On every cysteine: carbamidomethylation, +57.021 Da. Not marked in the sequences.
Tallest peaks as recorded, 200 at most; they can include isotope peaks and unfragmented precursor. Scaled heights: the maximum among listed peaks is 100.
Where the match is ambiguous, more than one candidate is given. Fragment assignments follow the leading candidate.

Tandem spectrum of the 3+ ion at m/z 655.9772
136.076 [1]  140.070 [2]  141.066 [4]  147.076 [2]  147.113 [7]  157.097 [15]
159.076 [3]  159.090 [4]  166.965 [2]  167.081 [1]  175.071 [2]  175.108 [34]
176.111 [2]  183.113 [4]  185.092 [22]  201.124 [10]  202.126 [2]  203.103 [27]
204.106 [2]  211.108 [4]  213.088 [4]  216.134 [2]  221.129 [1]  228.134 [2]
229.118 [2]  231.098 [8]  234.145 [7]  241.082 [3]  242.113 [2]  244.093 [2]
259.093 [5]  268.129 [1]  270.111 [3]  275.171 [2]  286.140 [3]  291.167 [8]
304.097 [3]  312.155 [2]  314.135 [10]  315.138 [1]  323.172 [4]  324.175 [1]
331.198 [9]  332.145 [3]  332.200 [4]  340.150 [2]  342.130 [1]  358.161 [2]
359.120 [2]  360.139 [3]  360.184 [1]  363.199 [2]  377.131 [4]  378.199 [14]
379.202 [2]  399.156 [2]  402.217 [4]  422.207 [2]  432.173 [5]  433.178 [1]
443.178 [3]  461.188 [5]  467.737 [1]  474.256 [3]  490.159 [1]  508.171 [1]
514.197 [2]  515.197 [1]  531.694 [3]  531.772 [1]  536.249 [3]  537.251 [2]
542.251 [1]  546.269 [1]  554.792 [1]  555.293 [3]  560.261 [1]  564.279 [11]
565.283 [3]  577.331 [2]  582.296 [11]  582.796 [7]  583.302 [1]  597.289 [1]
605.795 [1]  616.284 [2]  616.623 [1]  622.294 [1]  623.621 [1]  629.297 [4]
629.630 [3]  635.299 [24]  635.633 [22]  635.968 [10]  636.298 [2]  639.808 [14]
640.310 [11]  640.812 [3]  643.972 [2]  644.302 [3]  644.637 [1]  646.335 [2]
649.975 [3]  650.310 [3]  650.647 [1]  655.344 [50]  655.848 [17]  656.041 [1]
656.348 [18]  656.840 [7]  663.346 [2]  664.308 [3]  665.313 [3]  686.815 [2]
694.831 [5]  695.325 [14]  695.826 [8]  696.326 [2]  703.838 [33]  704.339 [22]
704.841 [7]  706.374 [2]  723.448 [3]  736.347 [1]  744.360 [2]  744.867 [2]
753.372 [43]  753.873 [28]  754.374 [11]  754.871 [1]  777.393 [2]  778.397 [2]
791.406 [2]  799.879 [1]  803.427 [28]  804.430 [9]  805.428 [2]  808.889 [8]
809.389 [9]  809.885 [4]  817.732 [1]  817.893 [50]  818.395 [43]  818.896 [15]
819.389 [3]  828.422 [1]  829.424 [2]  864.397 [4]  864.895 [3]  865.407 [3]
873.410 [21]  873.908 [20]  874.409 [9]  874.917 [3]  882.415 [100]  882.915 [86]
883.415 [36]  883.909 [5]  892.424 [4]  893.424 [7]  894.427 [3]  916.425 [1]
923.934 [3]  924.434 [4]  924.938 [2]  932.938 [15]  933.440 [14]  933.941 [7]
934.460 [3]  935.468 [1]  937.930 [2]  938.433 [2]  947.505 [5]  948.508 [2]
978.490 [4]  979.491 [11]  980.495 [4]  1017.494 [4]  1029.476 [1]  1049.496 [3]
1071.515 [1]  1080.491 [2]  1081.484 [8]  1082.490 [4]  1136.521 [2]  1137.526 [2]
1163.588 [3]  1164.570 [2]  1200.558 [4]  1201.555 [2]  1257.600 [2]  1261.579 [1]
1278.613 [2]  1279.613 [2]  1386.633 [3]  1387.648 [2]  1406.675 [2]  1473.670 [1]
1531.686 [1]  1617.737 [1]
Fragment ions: 147.113 -> y1 +K; 234.145 -> y2 +S; 291.167 -> y3 +G; 378.199 -> y4 +S; 564.279 -> y5 +W; 663.346 -> y6 +V; 791.406 -> y7 +Q; 947.505 -> y8 +R; 474.256 -> y8 2+; 531.772 -> y9 2+ +D; 1163.588 -> y10 +T; 582.296 -> y10 2+; 1278.613 -> y11 +D; 639.808 -> y11 2+; 1406.675 -> y12 +Q; 703.838 -> y12 2+; 753.372 -> y13 2+ +V; 817.893 -> y14 2+ +E; 882.415 -> y15 2+ +E; 932.938 -> y16 2+ +T; 622.294 -> y16 3+; 203.103 -> b2 +TT; 332.145 -> b3 +E; 461.188 -> b4 +E; 560.261 -> b5 +V; 216.134 -> y2-H2O; 546.269 -> y5-H2O; 323.172 -> y6-H2O 2+; 1261.579 -> y11-NH3; 694.831 -> y12-H2O 2+; 695.325 -> y12-NH3 2+; 744.360 -> y13-H2O 2+; 808.889 -> y14-H2O 2+; 873.410 -> y15-H2O 2+; 923.934 -> y16-H2O 2+; 185.092 -> b2-H2O; 314.135 -> b3-H2O; 443.178 -> b4-H2O; 542.251 -> b5-H2O; 175.108 -> a2; 649.975 -> precursor-H2O 3+; 201.124 -> int. EV-CO; 211.108 -> int. EV-H2O; 213.088 -> int. TE-H2O; 228.134 -> int. VQ; 229.118 -> int. EV; 231.098 -> int. TE; 241.082 -> int. EE-H2O; 244.093 -> int. QD; 259.093 -> int. EE; 340.150 -> int. EEV-H2O; 342.130 -> int. TEE-H2O; 358.161 -> int. EEV; 360.139 -> int. TEE; 159.090 -> W immonium; 176.111 -> a2 iso1; 202.126 -> int. EV-CO iso1; 204.106 -> b2 iso1; 315.138 -> b3-H2O iso1; 379.202 -> y4 iso1; 565.283 -> y5 iso1; 582.796 -> y10 2+ iso1; 583.302 -> y10 2+ iso2; 640.310 -> y11 2+ iso1; 640.812 -> y11 2+ iso2; 650.310 -> precursor-H2O 3+ iso1; 650.647 -> precursor-H2O 3+ iso2; 695.826 -> y12-NH3 2+ iso1; 696.326 -> y12-NH3 2+ iso2; 704.339 -> y12 2+ iso1; 704.841 -> y12 2+ iso2; 744.867 -> y13-H2O 2+ iso1; 753.873 -> y13 2+ iso1; 754.374 -> y13 2+ iso2; 754.871 -> y13 2+ iso3; 809.389 -> y14-H2O 2+ iso1; 809.885 -> y14-H2O 2+ iso2; 818.395 -> y14 2+ iso1; 818.896 -> y14 2+ iso2; 873.908 -> y15-H2O 2+ iso1; 874.409 -> y15-H2O 2+ iso2; 874.917 -> y15-H2O 2+ iso3; 882.915 -> y15 2+ iso1; 883.415 -> y15 2+ iso2; 883.909 -> y15 2+ iso3; 924.434 -> y16-H2O 2+ iso1; 924.938 -> y16-H2O 2+ iso2; 933.440 -> y16 2+ iso1; 933.941 -> y16 2+ iso2; 948.508 -> y8 iso1; 1279.613 -> y11 iso1
Best candidate: TTEEVQDTDRQVWSGSK, probability 0.99
Modified residues: none
Elemental formula: C81H128N24O33
Theoretical neutral mass: 1964.9076 Da
Mass error: +1.1 ppm
Bonds covered: 16 of 16
Protein match: Protein OS-9 (Os9, Q8K2C7)
Position in protein: 272-288
Organism: Mus musculus
Neutral mass: 1964.910 Da
Residues the ladder does not order: none

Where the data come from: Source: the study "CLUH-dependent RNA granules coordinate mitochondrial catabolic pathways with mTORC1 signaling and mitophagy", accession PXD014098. The analysed material came from Mus musculus. Experimental condition: material: primary hepatocytes; genotype: liver-specific Cluh knockout. The proteins were cleaved with trypsin. Run on Q Exactive, fragmented with HCD.